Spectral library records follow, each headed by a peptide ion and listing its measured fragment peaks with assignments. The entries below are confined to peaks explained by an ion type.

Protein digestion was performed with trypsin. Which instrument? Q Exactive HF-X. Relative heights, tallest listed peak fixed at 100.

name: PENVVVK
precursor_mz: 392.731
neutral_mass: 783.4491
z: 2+
ions:
  102.0550: 5  # imm(E)
  129.1020: 67  # y1-H2O
  130.0860: 65  # y1-NH3
  147.1130: 89  # y1
  171.1490: 17  # int VV-CO
  186.1240: 10  # int NV-CO
  199.1080: 58  # a2
  199.1440: 8  # int VV
  214.1190: 28  # int NV
  226.0820: 2  # int EN-H2O
  227.1020: 35  # b2
  228.1700: 8  # y2-H2O
  244.0930: 14  # int EN
  246.1810: 53  # y2
  313.1870: 29  # int NVV
  325.1510: 11  # int ENV-H2O
  341.1450: 58  # b3
  343.1610: 35  # int ENV
  345.2490: 23  # y3
  412.2190: 38  # a4
  412.2530: 5  # int NVVV
  422.2030: 3  # b4-H2O
  423.1860: 7  # b4-NH3
  440.2140: 100  # b4
  442.2300: 26  # int ENVV
  444.3180: 8  # y4
  511.2880: 21  # a5
  521.2710: 2  # b5-H2O
  522.2560: 13  # b5-NH3
  539.2820: 34  # b5
  541.3360: 3  # y5-NH3
  558.3610: 39  # y5
  669.3930: 6  # y6-H2O
  687.4040: 66  # y6
Posterior probability: 99%